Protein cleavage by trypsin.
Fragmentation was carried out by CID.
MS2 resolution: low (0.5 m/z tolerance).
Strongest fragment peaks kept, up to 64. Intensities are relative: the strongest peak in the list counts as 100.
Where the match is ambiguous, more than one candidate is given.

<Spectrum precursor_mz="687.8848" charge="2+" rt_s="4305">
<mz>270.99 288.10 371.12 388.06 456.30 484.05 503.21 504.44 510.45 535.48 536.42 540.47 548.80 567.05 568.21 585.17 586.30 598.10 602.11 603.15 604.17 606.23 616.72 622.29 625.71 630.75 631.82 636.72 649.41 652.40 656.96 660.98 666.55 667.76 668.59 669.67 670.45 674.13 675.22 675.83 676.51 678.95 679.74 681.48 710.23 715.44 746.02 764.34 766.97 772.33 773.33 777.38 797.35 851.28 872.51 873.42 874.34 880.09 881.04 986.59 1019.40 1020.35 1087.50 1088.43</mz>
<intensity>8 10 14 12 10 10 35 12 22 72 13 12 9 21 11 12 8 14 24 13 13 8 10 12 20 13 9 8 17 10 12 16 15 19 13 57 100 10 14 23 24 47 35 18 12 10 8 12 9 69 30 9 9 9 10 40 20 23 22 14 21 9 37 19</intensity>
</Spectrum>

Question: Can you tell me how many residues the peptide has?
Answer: 12 amino acid residues.

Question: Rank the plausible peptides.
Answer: WTTLTGLVDQLK, probability 99%

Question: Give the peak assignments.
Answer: y3 +QLK = 388.06, y4 +D = 503.21, y6 +LV = 715.44, y7 +G = 772.33, y8 +T = 873.42, y9 +L = 986.59, y10 +T = 1087.50, b2 +WT = 288.10, b8 = 872.51, b2-NH3 = 270.99, b5-H2O = 585.17, b3-H2O or y3-NH3 = 371.12, parent-H2O++ = 678.95, y8 isotope = 874.34, y10 isotope = 1088.43

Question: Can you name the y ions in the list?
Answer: y3, y4, y6, y7, y8, y9 and y10.

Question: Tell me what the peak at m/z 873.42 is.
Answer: m/z 873.42 = y8; the last 8 residues (TGLVDQLK), charge 1+.

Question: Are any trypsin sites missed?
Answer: There are none.

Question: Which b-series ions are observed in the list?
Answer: b2 and b8.